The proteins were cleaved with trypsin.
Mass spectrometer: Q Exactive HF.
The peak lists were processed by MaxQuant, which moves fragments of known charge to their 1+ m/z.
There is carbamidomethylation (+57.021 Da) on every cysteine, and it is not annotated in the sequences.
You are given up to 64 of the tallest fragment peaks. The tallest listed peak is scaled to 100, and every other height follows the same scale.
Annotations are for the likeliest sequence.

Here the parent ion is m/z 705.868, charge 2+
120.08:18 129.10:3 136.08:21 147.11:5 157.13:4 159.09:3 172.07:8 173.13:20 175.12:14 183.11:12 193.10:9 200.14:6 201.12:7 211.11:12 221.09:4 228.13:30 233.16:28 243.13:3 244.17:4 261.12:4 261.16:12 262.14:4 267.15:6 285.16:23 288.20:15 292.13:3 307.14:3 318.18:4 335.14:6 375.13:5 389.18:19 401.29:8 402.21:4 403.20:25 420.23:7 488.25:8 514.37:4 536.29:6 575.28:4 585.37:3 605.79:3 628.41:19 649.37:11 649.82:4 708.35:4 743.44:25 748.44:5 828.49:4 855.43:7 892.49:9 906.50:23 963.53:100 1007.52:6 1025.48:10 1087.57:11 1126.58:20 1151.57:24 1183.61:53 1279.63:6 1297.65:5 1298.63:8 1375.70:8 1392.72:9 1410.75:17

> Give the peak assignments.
[(175.12, "y1+ +R"), (288.20, "y2+ +L"), (401.29, "y3+ +I"), (514.37, "y4+ +L"), (628.41, "y5+ +N"), (743.44, "y6+ +D"), (906.50, "y7+ +Y"), (963.53, "y8+ +G"), (1126.58, "y9+ +Y"), (1183.61, "y10+ +G"), (1297.65, "y11+ +N"), (228.13, "b2+ +LN"), (285.16, "b3+ +G"), (1279.63, "y11-H2O+"), (211.11, "b2-NH3+"), (267.15, "b3-H2O+"), (200.14, "a2+"), (1410.75, "precursor+"), (172.07, "int(NG)"), (193.10, "int(GY-CO)"), (221.09, "int(GY)"), (335.14, "int(NGY)"), (136.08, "Y immonium")]

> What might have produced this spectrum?
LNGYGYDNLILR
Probability: 90%
Could also be: none

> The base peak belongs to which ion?
What appears at m/z 963.53 is y8+, namely the last 8 residues (GYDNLILR), charge 1+.

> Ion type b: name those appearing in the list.
b2 and b3.

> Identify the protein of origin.
Eukaryotic translation initiation factor 3 subunit G (AT9943_LOCUS10712, A0A7G2EKT1), residues 519 to 530 (shared; other genes: 9).